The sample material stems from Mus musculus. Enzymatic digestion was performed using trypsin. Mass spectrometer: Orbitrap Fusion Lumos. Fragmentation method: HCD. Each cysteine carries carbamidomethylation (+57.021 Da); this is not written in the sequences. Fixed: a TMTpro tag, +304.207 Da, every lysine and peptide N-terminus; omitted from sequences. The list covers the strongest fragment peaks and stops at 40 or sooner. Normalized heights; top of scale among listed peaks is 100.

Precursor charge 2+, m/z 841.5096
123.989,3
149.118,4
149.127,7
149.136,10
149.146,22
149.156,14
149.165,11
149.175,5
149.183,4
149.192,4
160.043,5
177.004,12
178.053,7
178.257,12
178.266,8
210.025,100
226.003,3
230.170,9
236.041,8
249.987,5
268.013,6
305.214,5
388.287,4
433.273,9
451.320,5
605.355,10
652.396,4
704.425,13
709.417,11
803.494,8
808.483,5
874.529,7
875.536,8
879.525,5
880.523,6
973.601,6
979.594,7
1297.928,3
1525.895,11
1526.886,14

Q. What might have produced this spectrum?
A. {"QATVVAVGSGGK": "confident"}

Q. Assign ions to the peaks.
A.
704.425	b4
709.417	y5
605.355	b3
433.273	b1
803.494	b5
874.529	b6
973.601	b7
305.214	tag ion
808.483	y6
451.320	y1
879.525	y7
652.396	y4

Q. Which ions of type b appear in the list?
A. b1, b3, b4, b5, b6 and b7.

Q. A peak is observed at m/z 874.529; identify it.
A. The peak at m/z 874.529 is b6: the first 6 residues (QATVVA), charge 1+.

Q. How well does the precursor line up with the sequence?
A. Expected m/z 841.5083; deviation +1.6 ppm.

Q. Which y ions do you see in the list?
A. y1, y4, y5, y6 and y7.